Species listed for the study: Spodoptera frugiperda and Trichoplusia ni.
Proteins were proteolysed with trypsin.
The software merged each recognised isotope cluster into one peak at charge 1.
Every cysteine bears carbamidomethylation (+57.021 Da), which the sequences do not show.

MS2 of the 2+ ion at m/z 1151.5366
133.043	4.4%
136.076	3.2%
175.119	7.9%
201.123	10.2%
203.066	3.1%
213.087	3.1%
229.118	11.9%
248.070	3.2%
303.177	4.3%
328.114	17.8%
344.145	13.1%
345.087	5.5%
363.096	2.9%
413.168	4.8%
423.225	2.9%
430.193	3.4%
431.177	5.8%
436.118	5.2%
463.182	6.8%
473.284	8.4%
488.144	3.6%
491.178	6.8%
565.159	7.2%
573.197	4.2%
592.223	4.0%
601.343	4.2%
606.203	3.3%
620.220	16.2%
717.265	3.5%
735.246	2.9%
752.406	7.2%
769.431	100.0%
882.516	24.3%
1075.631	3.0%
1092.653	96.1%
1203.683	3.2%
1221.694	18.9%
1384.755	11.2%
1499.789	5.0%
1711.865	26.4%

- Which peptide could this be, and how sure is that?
  DLDSCPDDYEPILPAQGIQR, probability 0.99

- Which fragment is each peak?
  769.431 (y7), 1092.653 (y10), 1711.865 (y15), 882.516 (y8), 1221.694 (y11), 328.114 (int. PDD), 620.220 (int. PDDYE), 344.145 (b3), 229.118 (b2), 1384.755 (y12), 201.123 (a2), 473.284 (y4), 175.119 (y1), 752.406 (y7-NH3), 491.178 (int. PDDY), 431.177 (b4), 345.087 (int. DSC-H2O), 1499.789 (y13), 413.168 (b4-H2O), 133.043 (imm C(cam)), 303.177 (y2), 573.197 (b5-H2O), 601.343 (y5), 488.144 (int. CPDD), 248.070 (int. SC), 136.076 (imm Y), 1203.683 (y11-H2O), 213.087 (int. PD), 203.066 (int. DS), 1075.631 (y10-NH3), 363.096 (int. DSC)

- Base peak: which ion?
  Ion y7 is the peak at m/z 769.431: the last 7 residues (PAQGIQR), charge 1+.

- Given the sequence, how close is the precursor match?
  The deviation from the calculated m/z of 1151.5364 is +0.1 ppm.

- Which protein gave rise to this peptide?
  WD repeat and FYVE domain-containing protein 3 isoform X1 (LOC118264938, A0A9R0EAD9, Spodoptera frugiperda), residues 2517 to 2536 (other genes whose proteins hold it: 2).